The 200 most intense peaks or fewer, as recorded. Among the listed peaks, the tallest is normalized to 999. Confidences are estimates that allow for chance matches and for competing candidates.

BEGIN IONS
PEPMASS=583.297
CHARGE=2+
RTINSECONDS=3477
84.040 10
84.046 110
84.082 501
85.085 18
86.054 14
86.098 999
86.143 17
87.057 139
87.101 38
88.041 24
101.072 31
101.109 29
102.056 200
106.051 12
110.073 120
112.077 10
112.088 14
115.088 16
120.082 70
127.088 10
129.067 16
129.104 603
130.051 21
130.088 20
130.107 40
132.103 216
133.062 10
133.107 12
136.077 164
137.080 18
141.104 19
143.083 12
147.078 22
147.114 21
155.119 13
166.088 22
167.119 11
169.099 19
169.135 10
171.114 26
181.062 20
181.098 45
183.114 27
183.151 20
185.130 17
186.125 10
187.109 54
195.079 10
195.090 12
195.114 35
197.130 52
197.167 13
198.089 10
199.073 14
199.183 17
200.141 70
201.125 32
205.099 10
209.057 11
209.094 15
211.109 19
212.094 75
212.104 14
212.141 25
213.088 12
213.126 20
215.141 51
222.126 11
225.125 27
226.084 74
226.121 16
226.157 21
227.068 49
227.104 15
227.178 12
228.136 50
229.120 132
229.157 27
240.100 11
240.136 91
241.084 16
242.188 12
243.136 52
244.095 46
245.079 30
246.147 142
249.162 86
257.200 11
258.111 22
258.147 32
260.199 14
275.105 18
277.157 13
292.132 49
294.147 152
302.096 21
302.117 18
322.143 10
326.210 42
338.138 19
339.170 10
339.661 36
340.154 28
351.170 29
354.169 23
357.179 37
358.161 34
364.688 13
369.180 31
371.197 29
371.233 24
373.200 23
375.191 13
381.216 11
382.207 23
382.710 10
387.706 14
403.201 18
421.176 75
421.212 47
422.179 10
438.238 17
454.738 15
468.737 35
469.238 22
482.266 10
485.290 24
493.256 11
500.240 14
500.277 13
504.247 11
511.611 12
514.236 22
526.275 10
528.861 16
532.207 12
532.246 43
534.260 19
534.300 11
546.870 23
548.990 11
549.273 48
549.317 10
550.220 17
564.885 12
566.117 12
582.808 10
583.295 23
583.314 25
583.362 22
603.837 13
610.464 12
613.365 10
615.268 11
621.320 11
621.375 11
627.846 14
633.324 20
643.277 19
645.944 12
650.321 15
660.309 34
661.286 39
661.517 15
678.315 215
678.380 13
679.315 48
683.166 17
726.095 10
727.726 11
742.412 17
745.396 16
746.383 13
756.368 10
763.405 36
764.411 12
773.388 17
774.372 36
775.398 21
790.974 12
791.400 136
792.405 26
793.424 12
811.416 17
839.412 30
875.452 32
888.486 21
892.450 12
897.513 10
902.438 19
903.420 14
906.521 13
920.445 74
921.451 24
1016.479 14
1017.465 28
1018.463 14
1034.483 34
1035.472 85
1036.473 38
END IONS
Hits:
- KEYQEIENL (99%)
Modifications: none; Share of listed intensity explained: 52%; Protein: ASNSD1 upstream open reading frame protein (ASDURF, L0R819); Position in protein: 81-89; Species: Homo sapiens; Observed mass: 1164.579 Da
Ions assigned: imm(L/I) at 86.098; imm(K-NH3) at 84.082; y1 at 132.103; b5 at 678.315; imm(E) at 102.056; imm(Y) at 136.077; y2 at 246.147; imm(N) at 87.057; b6 at 791.400; y2-NH3 at 229.120; imm(E-H2O) at 84.046; b2-H2O at 240.136; int(EYQ) at 421.176; b7 at 920.445; y2-H2O at 228.136; b5 isotope at 679.315; b4 at 549.273; b3 at 421.212; b4-NH3 at 532.246; b5-NH3 at 661.286; imm(L/I) isotope at 87.101; y3-H2O at 357.179; b5^2+ at 339.661; b6-NH3 at 774.372; a6 at 763.405; b8 at 1034.483; y3-NH3 at 358.161; b5-H2O at 660.309; b2 at 258.147; imm(Q) at 101.072; a1 at 101.109; int(QEI) at 371.197; b8-NH3 at 1017.465; b6 isotope at 792.405; b7 isotope at 921.451; prec^2+ at 583.295; b7-H2O at 902.438; int(YQEI) at 534.260; imm(K-NH3) isotope at 85.085; b3-H2O at 403.201; imm(Y) isotope at 137.080; int(EYQE) at 550.220; b6-H2O at 773.388; a5 at 650.321; int(QEIE) at 500.240; b8-H2O at 1016.479; b8-NH3 isotope at 1018.463; b7-NH3 at 903.420; y3 at 375.191; a6 isotope at 764.411; a7 at 892.450; y1 isotope at 133.107; int(EYQ) isotope at 422.179

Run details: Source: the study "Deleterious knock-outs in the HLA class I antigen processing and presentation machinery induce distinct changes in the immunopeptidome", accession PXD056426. Sample from Homo sapiens. The sample: strain: HAP1; material: cultured cells; extract: HLA class I immunopeptides (W6/32 immunoprecipitation). No protease step here; the peptides were measured undigested. How were the spectra acquired? On Q Exactive HF, using HCD.